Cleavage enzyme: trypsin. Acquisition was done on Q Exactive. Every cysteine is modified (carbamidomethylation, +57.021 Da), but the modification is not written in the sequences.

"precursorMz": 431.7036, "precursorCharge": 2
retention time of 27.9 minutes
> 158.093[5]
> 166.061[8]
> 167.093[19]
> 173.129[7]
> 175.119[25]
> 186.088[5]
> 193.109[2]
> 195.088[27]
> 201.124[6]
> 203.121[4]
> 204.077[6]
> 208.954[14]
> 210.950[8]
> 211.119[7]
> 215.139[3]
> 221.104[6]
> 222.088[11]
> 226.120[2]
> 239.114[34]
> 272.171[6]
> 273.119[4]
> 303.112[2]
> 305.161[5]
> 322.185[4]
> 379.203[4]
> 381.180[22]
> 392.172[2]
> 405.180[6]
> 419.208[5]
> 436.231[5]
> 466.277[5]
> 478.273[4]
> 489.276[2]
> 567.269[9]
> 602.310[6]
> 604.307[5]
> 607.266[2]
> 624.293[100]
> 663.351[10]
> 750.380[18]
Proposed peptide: THGMNFR
ID confidence: 99%
Modifications: none
Explained intensity: 64%
Bond coverage: 6 of 6
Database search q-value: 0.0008
Residues the ladder does not order: none
What each peak is: 158.09 y1-NH3, 167.09 int HG-CO, 175.12 y1, 195.09 int HG, 211.12 a2, 221.10 b2-H2O, 239.11 b2, 303.11 int GMN, 305.16 y2-NH3, 322.19 y2, 381.18 y6 2+, 419.21 y3-NH3, 436.23 y3, 567.27 y4, 607.27 y5-NH3, 624.29 y5